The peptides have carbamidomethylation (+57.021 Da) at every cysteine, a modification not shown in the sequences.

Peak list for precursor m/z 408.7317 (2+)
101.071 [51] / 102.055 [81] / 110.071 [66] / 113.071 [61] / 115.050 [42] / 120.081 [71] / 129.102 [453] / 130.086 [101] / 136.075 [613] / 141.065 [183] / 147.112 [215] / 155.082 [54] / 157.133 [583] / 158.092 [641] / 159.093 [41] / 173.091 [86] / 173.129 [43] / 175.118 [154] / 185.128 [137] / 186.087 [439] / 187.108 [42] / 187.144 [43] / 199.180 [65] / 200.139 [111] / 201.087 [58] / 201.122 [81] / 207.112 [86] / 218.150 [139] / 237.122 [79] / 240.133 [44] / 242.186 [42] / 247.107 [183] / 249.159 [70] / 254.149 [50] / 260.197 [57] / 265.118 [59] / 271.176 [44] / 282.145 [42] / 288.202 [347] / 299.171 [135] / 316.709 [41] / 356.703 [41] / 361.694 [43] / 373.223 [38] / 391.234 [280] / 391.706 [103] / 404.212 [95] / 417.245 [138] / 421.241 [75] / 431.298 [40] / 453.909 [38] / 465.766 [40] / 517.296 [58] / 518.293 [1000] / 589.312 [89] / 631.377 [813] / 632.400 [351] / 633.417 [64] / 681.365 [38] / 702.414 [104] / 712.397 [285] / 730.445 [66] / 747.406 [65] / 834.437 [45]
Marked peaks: y1 +R at 175.118 | y2 +L at 288.202 | y3 +E at 417.245 | y4 +T at 518.293 | y5 +I at 631.377 | y6 +A at 702.414 | b2 +NA at 186.087 | b3 +I at 299.171 | b3-NH3 at 282.145 | a2 at 158.092 | a3 at 271.176 | immonium E at 102.055 | a2 13C at 159.093
Match: NAITELR
Match confidence: 99%
Competing matches: none in contention
Chemical formula: C34H61N11O12
Calculated monoisotopic mass: 815.4501 Da
Matched intensity: 40%
Bond coverage: 6 of 6
Precursor neutral mass: 815.449 Da
Order not fixed by the main ion series: none

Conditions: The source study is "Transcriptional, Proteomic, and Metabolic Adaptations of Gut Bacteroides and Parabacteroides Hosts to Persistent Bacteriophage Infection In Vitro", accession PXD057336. Enzyme used for proteolysis: trypsin. Instrument: Orbitrap Exploris 480, HCD.